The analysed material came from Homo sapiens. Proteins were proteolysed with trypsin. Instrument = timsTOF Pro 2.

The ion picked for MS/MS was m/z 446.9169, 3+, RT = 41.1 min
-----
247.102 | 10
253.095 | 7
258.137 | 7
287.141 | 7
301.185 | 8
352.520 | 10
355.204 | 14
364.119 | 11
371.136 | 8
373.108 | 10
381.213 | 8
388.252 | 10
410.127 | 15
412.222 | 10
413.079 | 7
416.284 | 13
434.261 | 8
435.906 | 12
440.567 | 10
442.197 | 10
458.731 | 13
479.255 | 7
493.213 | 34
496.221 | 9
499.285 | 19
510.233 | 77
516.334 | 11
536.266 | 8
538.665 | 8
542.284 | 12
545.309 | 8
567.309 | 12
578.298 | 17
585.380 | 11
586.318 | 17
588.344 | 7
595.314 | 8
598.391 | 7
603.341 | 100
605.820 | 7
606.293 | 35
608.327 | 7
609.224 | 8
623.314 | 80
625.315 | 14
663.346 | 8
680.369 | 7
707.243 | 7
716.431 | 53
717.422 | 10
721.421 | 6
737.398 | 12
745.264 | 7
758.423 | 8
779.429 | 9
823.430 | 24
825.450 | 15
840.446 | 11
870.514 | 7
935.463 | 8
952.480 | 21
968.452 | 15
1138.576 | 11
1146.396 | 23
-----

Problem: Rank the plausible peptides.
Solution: KEHDILSQLQK
Confidence: very high

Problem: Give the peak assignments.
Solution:
247.10 → b4-NH3^2
253.10 → HD internal
388.25 → y3
412.22 → b7^2
493.21 → b4-NH3
499.29 → y4-NH3
510.23 → b4
586.32 → y5-NH3
603.34 → y5
605.82 → y10^2
606.29 → b5-NH3
623.31 → b5
716.43 → y6
823.43 → b7